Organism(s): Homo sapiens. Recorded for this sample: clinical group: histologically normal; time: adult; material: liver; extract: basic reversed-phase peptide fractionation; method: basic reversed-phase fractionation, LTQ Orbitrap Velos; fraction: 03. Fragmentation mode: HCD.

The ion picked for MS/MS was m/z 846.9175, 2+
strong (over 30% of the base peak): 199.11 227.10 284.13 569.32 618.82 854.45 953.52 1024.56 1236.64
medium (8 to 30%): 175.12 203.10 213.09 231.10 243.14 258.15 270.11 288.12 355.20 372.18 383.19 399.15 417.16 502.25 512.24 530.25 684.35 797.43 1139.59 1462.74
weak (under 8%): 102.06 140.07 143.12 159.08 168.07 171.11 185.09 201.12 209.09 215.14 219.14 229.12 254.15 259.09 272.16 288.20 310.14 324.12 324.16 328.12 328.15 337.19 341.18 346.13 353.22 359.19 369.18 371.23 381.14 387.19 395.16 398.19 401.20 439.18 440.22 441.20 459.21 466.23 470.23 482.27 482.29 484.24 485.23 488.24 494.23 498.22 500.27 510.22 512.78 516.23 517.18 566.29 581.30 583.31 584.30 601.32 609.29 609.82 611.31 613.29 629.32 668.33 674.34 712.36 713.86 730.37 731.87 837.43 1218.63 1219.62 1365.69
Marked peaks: 175.12 [y1]; 288.20 [y2]; 482.29 [y4]; 569.32 [y5]; 684.35 [y6]; 797.43 [y7]; 854.45 [y8]; 953.52 [y9]; 1024.56 [y10]; 512.78 [y10 2+]; 1139.59 [y11]; 1236.64 [y12]; 618.82 [y12 2+]; 1365.69 [y13]; 1462.74 [y14]; 731.87 [y14 2+]; 231.10 [b2]; 328.15 [b3]; 837.43 [y8-NH3]; 1218.63 [y12-H2O]; 1219.62 [y12-NH3]; 609.82 [y12-H2O 2+]; 674.34 [y13-H2O 2+]; 213.09 [b2-H2O]; 310.14 [b3-H2O]; 439.18 [b4-H2O]; 203.10 [a2]; 143.12 [internal AV-CO]; 171.11 [internal AV]; 199.11 [internal EP-CO]; 201.12 [internal LD-CO]; 209.09 [internal EP-H2O]; 227.10 [internal EP]; 229.12 [internal LD]; 284.13 [internal PDA]; 324.16 [internal PEP]; 383.19 [internal PDAV]; 440.22 [internal PDAVG]; 510.22 [internal PEPDA]; 609.29 [internal PEPDAV]; 102.06 [imm E]
Call: TEPEPDAVGLDSGHIR (firm)
PTMs: none | Formula: C71H113N21O27 | Monoisotopic mass: 1691.8115 Da | Error: +5.3 ppm | Share of listed intensity explained: 68% | Source protein: Thiosulfate sulfurtransferase (TST, Q16762) | Protein's organism: Homo sapiens | Neutral mass: 1691.820 Da